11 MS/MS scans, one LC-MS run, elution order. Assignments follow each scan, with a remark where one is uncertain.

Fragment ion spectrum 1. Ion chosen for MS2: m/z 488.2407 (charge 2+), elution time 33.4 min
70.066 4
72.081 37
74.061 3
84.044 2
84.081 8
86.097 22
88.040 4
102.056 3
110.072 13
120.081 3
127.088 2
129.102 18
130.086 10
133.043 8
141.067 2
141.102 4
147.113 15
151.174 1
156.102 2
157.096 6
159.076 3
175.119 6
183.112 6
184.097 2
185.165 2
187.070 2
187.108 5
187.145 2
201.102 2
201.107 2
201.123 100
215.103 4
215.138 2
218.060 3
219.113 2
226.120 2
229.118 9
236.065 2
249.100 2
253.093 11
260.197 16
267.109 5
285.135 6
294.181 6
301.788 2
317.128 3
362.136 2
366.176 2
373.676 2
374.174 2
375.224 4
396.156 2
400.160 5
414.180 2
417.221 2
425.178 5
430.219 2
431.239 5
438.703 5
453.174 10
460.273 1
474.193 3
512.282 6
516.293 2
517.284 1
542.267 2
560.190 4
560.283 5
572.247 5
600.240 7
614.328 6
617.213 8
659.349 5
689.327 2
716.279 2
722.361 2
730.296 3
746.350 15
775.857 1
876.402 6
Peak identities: [(147.113, "y1 +K"), (260.197, "y2 +L"), (375.224, "y3 +D"), (512.282, "y4 +H"), (659.349, "y5 +F"), (876.402, "y7 +GC[+57.0215]"), (438.703, "y7^2"), (157.096, "b2 +VG"), (317.128, "b3 +C[+57.0215]"), (716.279, "b6 +FHD"), (130.086, "y1-17"), (129.102, "a2"), (366.176, "int HDL"), (400.160, "int FHD"), (560.190, "int C[+57.0215]FHD"), (72.081, "V immonium"), (84.081, "K-17 immonium"), (86.097, "L/I immonium"), (88.040, "D immonium"), (110.072, "H immonium"), (120.081, "F immonium"), (133.043, "C(cam) immonium")]
Ranking:
- VGC[+57.0215]FHDLK	99%
Mods: carbamidomethylation on C3; Calculated mass: 974.4644 Da; Measured neutral mass: 974.467 Da; Order not shown by the fragments: none
Further peaks fit a co-eluting peptide: DLGEEHFK (2+), giving b2 229.118, y2 294.181, y3 431.239, y4 560.283, y5 689.327, y6 746.350

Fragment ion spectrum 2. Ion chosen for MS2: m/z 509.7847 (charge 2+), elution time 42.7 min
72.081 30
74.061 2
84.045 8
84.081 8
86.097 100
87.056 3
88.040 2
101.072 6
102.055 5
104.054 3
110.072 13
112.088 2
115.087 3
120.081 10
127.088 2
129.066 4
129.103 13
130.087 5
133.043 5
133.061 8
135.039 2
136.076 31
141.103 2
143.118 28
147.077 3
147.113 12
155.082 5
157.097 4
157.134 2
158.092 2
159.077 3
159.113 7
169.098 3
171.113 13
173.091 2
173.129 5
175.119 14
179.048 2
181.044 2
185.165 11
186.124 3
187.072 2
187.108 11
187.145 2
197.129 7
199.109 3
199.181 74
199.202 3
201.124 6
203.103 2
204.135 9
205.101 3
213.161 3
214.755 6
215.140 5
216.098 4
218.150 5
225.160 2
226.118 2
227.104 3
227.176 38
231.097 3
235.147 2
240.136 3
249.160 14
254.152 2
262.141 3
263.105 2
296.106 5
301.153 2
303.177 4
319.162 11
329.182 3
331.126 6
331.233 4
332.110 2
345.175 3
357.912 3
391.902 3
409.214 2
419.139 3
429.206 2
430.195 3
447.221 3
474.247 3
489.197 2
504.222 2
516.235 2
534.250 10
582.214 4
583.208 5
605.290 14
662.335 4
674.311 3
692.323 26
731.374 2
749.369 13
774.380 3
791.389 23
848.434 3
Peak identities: none
Ranking: no confident match
Measured neutral mass: 1017.555 Da

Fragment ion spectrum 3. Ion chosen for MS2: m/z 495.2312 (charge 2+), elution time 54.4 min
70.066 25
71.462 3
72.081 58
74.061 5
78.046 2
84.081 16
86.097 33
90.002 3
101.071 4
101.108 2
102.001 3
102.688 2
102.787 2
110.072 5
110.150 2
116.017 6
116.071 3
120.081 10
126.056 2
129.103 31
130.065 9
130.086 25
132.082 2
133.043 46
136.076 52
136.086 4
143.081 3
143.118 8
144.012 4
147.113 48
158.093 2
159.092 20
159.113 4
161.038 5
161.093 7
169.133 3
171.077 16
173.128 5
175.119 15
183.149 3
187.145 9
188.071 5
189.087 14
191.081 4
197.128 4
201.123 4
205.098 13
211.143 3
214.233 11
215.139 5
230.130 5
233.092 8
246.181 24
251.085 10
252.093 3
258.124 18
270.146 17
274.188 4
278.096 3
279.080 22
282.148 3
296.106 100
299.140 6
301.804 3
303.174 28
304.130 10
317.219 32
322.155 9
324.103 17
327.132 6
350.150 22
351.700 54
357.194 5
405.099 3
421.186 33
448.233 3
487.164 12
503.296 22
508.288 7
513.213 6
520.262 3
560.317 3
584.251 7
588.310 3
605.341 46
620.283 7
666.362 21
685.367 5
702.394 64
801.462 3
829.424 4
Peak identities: [(147.113, "y1 +K"), (246.181, "y2 +V"), (317.219, "y3 +A"), (503.296, "y4 +W"), (666.362, "y5 +Y"), (829.424, "y6 +Y"), (324.103, "b2 +C[+57.0215]Y"), (487.164, "b3 +Y"), (129.103, "y1-18"), (130.086, "y1-17"), (133.043, "a1"), (296.106, "a2"), (357.194, "int WAV"), (421.186, "int YWA"), (513.213, "int YYW"), (584.251, "int YYWA"), (72.081, "V immonium"), (84.081, "K-17 immonium"), (101.108, "K immonium"), (136.076, "Y immonium"), (159.092, "W immonium")]
Ranking:
- C[+57.0215]YYWAVK	99%
Mods: carbamidomethylation on C1; Calculated mass: 988.4477 Da; Measured neutral mass: 988.448 Da; Order not shown by the fragments: none
Further peaks fit a co-eluting peptide: TSVPPFSVR (2+), giving y1 175.119, b2 189.087, y2 274.188, y4 508.288, y5 605.341, y6 702.394, y7 801.462

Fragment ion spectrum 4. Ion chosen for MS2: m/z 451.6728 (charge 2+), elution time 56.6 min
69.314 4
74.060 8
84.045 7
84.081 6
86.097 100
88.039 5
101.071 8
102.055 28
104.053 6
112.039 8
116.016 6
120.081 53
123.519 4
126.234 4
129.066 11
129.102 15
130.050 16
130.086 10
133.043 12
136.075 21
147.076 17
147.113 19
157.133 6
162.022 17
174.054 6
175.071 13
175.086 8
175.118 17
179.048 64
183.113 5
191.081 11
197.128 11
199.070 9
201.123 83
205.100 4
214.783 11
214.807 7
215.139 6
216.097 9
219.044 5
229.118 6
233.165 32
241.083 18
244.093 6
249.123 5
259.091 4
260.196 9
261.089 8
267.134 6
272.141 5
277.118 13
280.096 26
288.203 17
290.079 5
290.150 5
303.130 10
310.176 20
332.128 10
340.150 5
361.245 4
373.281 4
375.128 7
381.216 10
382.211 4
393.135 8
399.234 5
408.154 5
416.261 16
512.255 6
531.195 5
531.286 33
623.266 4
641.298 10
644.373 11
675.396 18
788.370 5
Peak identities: none
Ranking: not identified
Measured neutral mass: 901.331 Da

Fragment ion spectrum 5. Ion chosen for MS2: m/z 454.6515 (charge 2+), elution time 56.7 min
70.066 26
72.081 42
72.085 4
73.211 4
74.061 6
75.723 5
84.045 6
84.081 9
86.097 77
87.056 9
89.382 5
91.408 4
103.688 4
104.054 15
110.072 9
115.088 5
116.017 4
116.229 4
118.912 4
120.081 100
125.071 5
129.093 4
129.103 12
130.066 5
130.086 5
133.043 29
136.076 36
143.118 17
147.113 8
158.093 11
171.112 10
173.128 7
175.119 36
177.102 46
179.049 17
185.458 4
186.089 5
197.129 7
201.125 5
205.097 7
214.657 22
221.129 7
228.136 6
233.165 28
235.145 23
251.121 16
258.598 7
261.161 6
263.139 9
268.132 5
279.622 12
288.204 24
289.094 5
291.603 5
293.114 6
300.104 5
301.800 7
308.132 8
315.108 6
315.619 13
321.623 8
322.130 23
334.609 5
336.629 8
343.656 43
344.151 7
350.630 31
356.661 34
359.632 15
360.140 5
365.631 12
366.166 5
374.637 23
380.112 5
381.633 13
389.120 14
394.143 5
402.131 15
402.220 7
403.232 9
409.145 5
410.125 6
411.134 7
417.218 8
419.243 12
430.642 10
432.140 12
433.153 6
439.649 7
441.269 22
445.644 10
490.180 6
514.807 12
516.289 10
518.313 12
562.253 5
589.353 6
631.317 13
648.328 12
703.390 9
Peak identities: none
Ranking: no confident match
Measured neutral mass: 907.288 Da

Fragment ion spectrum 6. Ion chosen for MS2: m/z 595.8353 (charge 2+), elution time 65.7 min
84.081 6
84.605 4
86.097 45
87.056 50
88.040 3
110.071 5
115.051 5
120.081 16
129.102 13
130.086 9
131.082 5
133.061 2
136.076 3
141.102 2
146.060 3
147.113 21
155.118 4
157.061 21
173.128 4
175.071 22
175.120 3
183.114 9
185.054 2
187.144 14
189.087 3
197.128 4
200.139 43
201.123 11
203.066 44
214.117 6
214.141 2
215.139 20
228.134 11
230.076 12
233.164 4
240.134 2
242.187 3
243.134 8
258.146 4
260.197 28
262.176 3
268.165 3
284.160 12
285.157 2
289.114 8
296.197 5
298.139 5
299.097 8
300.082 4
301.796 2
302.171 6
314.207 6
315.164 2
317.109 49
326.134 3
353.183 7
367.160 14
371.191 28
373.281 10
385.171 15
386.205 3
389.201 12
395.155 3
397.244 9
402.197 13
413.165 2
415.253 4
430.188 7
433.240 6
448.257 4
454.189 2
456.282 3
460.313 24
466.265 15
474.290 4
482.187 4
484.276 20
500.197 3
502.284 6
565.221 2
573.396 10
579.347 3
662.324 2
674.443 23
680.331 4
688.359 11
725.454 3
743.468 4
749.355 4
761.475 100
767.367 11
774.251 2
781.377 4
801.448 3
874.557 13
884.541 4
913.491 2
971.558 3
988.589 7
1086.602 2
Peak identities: [(147.113, "y1 +K"), (260.197, "y2 +L"), (373.281, "y3 +I"), (460.313, "y4 +S"), (573.396, "y5 +I"), (674.443, "y6 +T"), (761.475, "y7 +S"), (874.557, "y8 +I"), (203.066, "b2 +SD"), (317.109, "b3 +N"), (430.188, "b4 +I"), (129.102, "y1-18"), (130.086, "y1-17"), (242.187, "y2-18"), (743.468, "y7-18"), (1086.602, "y10-17"), (185.054, "b2-18"), (299.097, "b3-18"), (300.082, "b3-17"), (413.165, "b4-17"), (500.197, "b5-17"), (175.071, "a2"), (289.114, "a3"), (402.197, "a4"), (173.128, "int IS-28"), (183.114, "int IS-18"), (187.144, "int TI-28"), (189.087, "int ST"), (197.128, "int TI-18"), (200.139, "int NI-28"), (201.123, "int IS"), (215.139, "int TI"), (228.134, "int NI"), (230.076, "int DN"), (284.160, "int IST-18"), (296.197, "int ISI-18"), (302.171, "int IST"), (314.207, "int ISI"), (315.164, "int NIS"), (389.201, "int STIS"), (415.253, "int ISTI"), (84.081, "K-17 immonium"), (86.097, "L/I immonium"), (87.056, "N immonium"), (88.040, "D immonium")]
Ranking:
- SDNISTISILK	99%
Mods: none; Calculated mass: 1189.6554 Da; Measured neutral mass: 1189.656 Da; Order not shown by the fragments: S1-D2

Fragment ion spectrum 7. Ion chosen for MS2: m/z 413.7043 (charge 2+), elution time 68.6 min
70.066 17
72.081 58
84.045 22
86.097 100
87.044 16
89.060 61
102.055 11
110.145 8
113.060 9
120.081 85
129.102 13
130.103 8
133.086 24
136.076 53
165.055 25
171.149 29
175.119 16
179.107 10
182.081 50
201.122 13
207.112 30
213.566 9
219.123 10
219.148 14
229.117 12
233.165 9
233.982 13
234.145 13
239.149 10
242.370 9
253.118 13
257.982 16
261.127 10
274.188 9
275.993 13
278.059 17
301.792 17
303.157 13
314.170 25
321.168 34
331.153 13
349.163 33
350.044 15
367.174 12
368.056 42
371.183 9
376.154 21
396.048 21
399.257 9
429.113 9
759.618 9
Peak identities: none
Ranking: unidentified
Measured neutral mass: 825.394 Da

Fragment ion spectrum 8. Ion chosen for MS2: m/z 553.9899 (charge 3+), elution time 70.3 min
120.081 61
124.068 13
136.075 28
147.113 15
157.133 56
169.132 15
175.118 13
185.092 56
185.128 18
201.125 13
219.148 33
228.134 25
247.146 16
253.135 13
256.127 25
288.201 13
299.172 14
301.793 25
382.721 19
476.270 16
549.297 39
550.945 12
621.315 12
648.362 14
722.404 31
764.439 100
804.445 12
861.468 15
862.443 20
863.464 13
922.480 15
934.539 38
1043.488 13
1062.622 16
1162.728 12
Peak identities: [(175.118, "y1 +R"), (288.201, "y2 +L"), (764.439, "y6"), (382.721, "y6^2"), (934.539, "y8 +AV"), (1062.622, "y9 +Q"), (185.128, "b2 +AL"), (157.133, "a2"), (299.172, "int VQA")]
Ranking:
- ALQSVVQAVPLHELR	85%
Mods: none; Calculated mass: 1658.9468 Da; Measured neutral mass: 1658.948 Da; Order not shown by the fragments: A1-L2, Q3-V6, A8-V9, P10-E13

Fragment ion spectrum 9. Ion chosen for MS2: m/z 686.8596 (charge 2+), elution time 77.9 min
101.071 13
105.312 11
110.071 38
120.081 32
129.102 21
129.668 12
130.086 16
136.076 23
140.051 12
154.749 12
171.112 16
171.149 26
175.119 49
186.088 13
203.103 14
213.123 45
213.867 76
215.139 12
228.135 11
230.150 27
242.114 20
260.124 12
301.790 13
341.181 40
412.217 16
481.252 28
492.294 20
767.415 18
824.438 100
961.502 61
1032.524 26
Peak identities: none
Ranking: unassigned
Measured neutral mass: 1371.705 Da

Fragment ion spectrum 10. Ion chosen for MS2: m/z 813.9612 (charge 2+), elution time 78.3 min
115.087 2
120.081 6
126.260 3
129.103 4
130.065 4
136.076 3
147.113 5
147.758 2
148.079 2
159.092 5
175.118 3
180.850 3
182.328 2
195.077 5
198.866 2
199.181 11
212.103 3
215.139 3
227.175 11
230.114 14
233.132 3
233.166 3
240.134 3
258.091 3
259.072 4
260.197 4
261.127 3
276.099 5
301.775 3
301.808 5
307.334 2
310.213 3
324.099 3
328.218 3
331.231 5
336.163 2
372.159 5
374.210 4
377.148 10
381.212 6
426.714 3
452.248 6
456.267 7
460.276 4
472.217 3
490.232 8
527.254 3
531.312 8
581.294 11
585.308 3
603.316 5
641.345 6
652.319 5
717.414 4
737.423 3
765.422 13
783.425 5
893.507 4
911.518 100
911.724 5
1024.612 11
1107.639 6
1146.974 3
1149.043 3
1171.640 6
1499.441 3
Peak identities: [(147.113, "y1 +K"), (260.197, "y2 +L"), (331.231, "y3 +A"), (460.276, "y4 +E"), (531.312, "y5 +A"), (717.414, "y7 +SV"), (911.518, "y9 +PP"), (456.267, "y9^2"), (1024.612, "y10 +L"), (1171.640, "y11 +M[+15.9949]"), (227.175, "b2 +LL"), (603.316, "b5 +TQM[+15.9949]"), (129.103, "y1-18"), (893.507, "y9-18"), (1107.639, "y11-64"), (641.345, "y12-18^2"), (310.213, "b3-18"), (585.308, "b5-18"), (199.181, "a2"), (212.103, "int TQ-18"), (215.139, "int LT"), (230.114, "int TQ"), (233.132, "int M[+15.9949]L-28"), (261.127, "int M[+15.9949]L"), (276.099, "int QM[+15.9949]"), (377.148, "int TQM[+15.9949]"), (381.212, "int PPSV"), (452.248, "int PPSVA"), (490.232, "int LTQM[+15.9949]"), (581.294, "int PPSVAE")]
Ranking:
- LLTQM[+15.9949]LPPSVAEALK	99%
Mods: oxidation on M5; Calculated mass: 1625.9062 Da; Measured neutral mass: 1625.908 Da; Order not shown by the fragments: T3-Q4, S9-V10

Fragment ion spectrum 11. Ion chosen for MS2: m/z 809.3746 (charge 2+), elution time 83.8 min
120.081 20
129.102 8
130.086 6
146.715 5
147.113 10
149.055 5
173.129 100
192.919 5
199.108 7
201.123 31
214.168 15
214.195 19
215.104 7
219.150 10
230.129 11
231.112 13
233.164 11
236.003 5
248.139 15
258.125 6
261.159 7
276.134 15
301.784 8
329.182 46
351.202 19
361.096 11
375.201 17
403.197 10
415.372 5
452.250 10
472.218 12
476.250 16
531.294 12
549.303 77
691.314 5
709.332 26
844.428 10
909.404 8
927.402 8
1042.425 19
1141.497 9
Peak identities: none
Ranking: no confident match
Measured neutral mass: 1616.735 Da

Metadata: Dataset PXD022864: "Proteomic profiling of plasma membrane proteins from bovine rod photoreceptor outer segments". Species listed for the study: Bos taurus and Mus musculus. The sample: material: retina serial section; section number: 2. The digestion used trypsin. Instrument = Q Exactive HF; fragmentation = HCD.